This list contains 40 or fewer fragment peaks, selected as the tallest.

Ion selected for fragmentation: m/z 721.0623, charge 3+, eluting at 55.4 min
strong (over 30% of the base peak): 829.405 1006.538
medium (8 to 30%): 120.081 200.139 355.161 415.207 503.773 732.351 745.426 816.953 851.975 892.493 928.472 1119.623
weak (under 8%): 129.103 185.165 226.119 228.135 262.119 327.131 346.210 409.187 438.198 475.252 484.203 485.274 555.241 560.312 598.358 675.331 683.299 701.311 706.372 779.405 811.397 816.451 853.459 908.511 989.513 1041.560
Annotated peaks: 346.210 y3 +AQK; 475.252 y4 +E; 675.331 y6 +AE; 732.351 y7 +G; 829.405 y8 +P; 415.207 y8^2+; 928.472 y9 +V; 1041.560 y10 +L; 228.135 b2 +NL; 485.274 b4 +KE; 598.358 b5 +I; 745.426 b6 +F; 892.493 b7 +F; 1006.538 b8 +N; 503.773 b8^2+; 1119.623 b9 +I; 560.312 b9^2+; 129.103 y1-18; 811.397 y8-18; 989.513 b8-17; 200.139 a2; 226.119 internal PGA; 262.119 internal FN; 355.161 internal PGAE; 409.187 internal FFN; 484.203 internal PGAEE; 555.241 internal PGAEEA; 120.081 F immonium
Suggested sequence: NLKEIFFNILVPGAEEAQK with an M+1 precursor (confidence 90%)
Molecular formula: C100H158N24O29; Calculated mass: 2159.1627 Da; Backbone bonds with an ion: 13 of 18; Protein match: Protein OS-9 (OS9, Q13438); Protein positions: 617-635; Neutral mass: 2160.165 Da (M+1 peak); Stretches of unproven order: N1-L2, K3-E4, A14-E15, A17-K19

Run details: The sample derives from Homo sapiens. The enzyme used for digestion was trypsin. Acquired with HCD fragmentation.